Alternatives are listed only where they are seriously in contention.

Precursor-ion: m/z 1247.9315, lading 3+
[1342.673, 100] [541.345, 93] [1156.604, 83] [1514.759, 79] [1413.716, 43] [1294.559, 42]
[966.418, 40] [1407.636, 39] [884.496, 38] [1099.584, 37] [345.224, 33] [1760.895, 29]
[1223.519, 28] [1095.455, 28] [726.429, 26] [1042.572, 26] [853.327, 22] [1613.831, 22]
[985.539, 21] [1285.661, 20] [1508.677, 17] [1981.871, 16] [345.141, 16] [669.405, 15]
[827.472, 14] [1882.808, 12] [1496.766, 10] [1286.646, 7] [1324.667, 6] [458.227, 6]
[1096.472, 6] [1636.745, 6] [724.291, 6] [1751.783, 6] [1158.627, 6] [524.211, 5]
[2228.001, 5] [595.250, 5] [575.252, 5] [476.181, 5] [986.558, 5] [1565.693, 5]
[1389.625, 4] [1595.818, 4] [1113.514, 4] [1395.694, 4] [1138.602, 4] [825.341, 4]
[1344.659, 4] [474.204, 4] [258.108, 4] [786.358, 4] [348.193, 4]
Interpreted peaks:
mz,ion
258.108,internal-EQ
345.141,internal-TGAD
345.224,y3
348.193,internal-FVT
524.211,b5
541.345,y5
595.250,b6
669.405,y7
724.291,b7
726.429,y8
825.341,a8
827.472,y9
853.327,b8
884.496,y10
966.418,b9
985.539,y11
1042.572,y12
1095.455,b10
1099.584,y13
1138.602,y14-H2O
1156.604,y14
1223.519,b11
1285.661,y15
1294.559,b12
1324.667,y16-H2O
1342.673,y16
1389.625,b13-H2O
1395.694,y17-H2O
1407.636,b13
1413.716,y17
1496.766,y18-H2O
1508.677,b14
1514.759,y18
1565.693,b15
1595.818,y19-H2O
1613.831,y19
1636.745,b16
1751.783,b17
1760.895,y20
1882.808,b18
1981.871,b19
2228.001,b21
Candidates:
1) AAEDHAEEIEQALTGADMVFVTAGEGGGTGTGGAPVVAR (0.99)
Modified residues: none
Chemical formula: C157H249N45O59S
Monoisotopic mass: 3740.7588 Da
Mass error: +3.7 ppm
Matched intensity: 95%
Bonds covered: 30 of 38
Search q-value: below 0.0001
Protein: Cell division protein FtsZ (ftsZ, A0ACD4BA80)
Position in protein: 78-116
Precursor neutral mass: 3740.773 Da
Residues the ladder does not order: A1-H5, G33-A34, P35-V36, V37-R39

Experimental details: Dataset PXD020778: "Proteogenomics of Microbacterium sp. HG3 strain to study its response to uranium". This one is from Microbacterium sp. Sample details: strain: HG3. Protein cleavage by trypsin. Source instrument: Q Exactive HF.